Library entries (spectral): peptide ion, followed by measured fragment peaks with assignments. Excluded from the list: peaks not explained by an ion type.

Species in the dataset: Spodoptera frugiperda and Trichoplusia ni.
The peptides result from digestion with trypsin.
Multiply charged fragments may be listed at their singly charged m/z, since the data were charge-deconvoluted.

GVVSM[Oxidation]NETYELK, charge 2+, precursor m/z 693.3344
129.103 414 a2
130.086 46 y1-NH3
147.113 141 y1
157.097 271 b2
159.113 44 int VS-CO
187.108 91 int VS
235.075 71 int SM[Oxidation]
256.167 106 b3
260.197 197 y2
343.197 14 b4
349.119 17 int SM[Oxidation]N
371.230 81 y3-H2O
389.240 88 y3
394.162 17 int ETY
478.161 36 int SM[Oxidation]NE
522.237 61 y8 2+
552.302 160 y4
557.247 36 y9-NH3 2+
653.352 245 y5
764.385 17 y6-H2O
782.394 163 y6
879.412 33 y7-NH3
896.438 624 y7
979.470 145 y8-CH4SO
1043.474 248 y8
1066.507 761 y9-CH4SO
1112.505 50 y9-H2O
1130.505 999 y9
1165.572 180 y10-CH4SO
1211.563 52 y10-H2O
1229.577 247 y10
Conf.: 99%

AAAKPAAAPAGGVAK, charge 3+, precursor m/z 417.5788
129.102 251 y1-H2O
130.086 59 y1-NH3
141.103 105 int PA-CO
143.082 77 b2
147.113 81 y1
169.097 140 int PA
186.123 19 a3
200.139 93 y2-H2O
214.119 56 b3
218.150 129 y2
226.118 23 int PAG
240.135 140 int PAA
283.141 132 int PAGG
285.156 80 int AGGV
311.172 209 int PAAA
368.230 106 int AAKP
374.241 47 y4
382.207 227 int PAGGV
411.273 44 a5
431.263 266 y5
439.267 169 b5
453.244 172 int PAGGVA
502.299 437 y6
510.304 188 b6
553.347 15 a7
581.342 470 b7
599.351 999 y7
652.379 176 b8
741.428 19 y9
909.514 88 y11
Conf.: 99%

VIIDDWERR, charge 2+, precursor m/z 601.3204
175.119 45 y1
185.165 85 a2
213.159 47 b2
323.675 83 y4 2+
331.219 36 y2
495.244 33 y7 2+
551.788 25 y8 2+
646.344 28 y4
761.368 122 y5
859.372 36 y6-NH3
972.450 59 y7-NH3
989.483 11 y7
1027.526 13 b8
1085.544 14 y8-NH3
1201.633 999 p
Conf.: 99%

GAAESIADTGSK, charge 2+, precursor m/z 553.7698
115.087 52 int AA-CO
129.066 786 b2
129.102 200 y1-H2O
130.086 82 y1-NH3
143.082 78 int AA
147.113 158 y1
173.092 341 int AE-CO
173.128 152 int SI-CO
187.071 38 int AD
199.071 72 int ES-H2O
200.103 587 b3
201.087 592 int AE
201.122 85 int SI
216.134 60 y2-H2O
217.082 76 int ES
234.145 162 y2
270.108 118 int AES-H2O
288.119 175 int AES
291.166 322 y3
301.150 83 a4
329.146 58 b4
374.203 81 y4-H2O
387.188 43 int SIAD
392.214 904 y4
398.167 39 b5-H2O
489.230 47 y5-H2O
507.241 389 y5
560.267 81 y6-H2O
578.278 899 y6
691.362 397 y7
760.384 119 y8-H2O
778.394 999 y8
889.426 179 y9-H2O
907.436 263 y9
978.474 147 y10
Conf.: 99%

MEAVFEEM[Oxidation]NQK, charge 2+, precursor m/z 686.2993
129.102 53 y1-H2O
130.086 60 y1-NH3
147.113 78 y1
233.096 402 a2
261.090 718 b2
300.155 76 int EAV
332.128 954 b3
794.338 269 y6
924.371 93 y7-NH3
941.406 999 y7
1040.487 113 y8
1047.508 129 y9-CH4SO
1111.517 458 y9
Conf.: 99%